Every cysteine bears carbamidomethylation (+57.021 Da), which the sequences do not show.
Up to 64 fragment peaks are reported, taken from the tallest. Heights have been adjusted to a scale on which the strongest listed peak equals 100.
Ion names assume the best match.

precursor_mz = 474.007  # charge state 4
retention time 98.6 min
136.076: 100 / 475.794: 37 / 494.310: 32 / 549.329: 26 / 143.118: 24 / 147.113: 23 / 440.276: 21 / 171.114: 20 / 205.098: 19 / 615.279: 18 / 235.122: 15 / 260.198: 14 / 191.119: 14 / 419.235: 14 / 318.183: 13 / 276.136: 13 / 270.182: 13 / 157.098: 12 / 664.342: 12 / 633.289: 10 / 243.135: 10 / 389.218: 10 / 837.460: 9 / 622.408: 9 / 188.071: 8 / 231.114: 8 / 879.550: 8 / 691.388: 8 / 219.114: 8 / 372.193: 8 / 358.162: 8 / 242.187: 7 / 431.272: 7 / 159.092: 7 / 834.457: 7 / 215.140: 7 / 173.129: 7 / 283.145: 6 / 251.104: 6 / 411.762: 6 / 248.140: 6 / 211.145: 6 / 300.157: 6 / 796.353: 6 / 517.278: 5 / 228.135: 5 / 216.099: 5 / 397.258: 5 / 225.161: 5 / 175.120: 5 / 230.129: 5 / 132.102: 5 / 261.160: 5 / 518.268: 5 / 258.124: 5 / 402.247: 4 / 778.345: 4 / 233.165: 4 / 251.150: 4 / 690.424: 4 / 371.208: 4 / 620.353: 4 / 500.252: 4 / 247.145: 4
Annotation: 136.08 Y immonium, 147.11 y1, 191.12 int FA-CO, 215.14 int LE-CO, 216.10 int AGS, 219.11 int FA, 233.17 int FL-CO, 235.12 int PH, 242.19 y2-H2O, 243.14 int LE, 248.14 a2, 251.15 int HI, 258.12 b2-H2O, 260.20 y2, 261.16 int FL, 276.14 b2, 358.16 int LED, 371.21 b3-H2O, 372.19 b3-NH3, 389.22 b3, 397.26 y3, 411.76 y7++, 431.27 y8-H2O++, 440.28 y8++, 475.79 y9++, 494.31 y4, 500.25 b4-H2O, 518.27 b4, 549.33 y10++, 615.28 b5-H2O, 622.41 y5, 633.29 b5, 778.35 b6-H2O, 796.35 b6, 879.55 y8
ID: QFLEDYFAGSLKPHIK
Confidence in the match: 99%
Elemental formula: C90H133N21O24; Calculated monoisotopic mass: 1891.9832 Da; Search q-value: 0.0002; Protein: Protein disulfide-isomerase (NEMVEDRAFT_v1g218982, A7SXD7)

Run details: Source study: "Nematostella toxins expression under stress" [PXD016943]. The sample derives from Nematostella vectensis. Sample details: material: whole polyps (3 females pooled); strain: North Carolina population; treatment: control (20 °C, normal conditions). The protease here was trypsin. The fragmentation method was HCD, and the measurements were made on Q Exactive.